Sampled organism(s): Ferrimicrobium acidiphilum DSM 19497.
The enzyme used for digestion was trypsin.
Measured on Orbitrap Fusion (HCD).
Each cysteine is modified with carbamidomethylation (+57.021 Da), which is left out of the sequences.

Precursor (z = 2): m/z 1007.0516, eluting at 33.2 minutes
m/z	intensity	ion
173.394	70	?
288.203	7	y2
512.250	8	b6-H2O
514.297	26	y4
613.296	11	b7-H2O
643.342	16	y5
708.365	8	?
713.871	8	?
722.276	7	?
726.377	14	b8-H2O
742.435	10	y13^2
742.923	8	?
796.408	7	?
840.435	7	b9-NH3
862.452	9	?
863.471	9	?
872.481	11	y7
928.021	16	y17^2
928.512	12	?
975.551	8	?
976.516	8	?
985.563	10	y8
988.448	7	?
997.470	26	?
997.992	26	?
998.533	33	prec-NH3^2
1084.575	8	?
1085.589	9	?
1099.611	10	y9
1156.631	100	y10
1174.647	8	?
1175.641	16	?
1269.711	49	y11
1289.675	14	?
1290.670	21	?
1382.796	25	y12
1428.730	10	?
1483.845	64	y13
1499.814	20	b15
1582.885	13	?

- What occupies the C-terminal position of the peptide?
  Arginine, i.e. R.

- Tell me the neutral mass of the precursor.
  Neutral mass: 2012.089 Da; formula: (m/z − 1.00728) × 2.

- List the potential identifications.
  SAGNTVTLIGNLTKEPELR
Match probability: 0.99

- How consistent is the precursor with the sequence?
  Using the theoretical m/z of 1007.0524, one obtains an error of -0.8 ppm.

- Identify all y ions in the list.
  y2, y4, y5, y7, y8, y9, y10, y11, y12, y13 and y17.

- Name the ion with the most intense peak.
  The peak at m/z 1156.631 is assigned to y10, which represents the last 10 residues (GNLTKEPELR), charge 1+.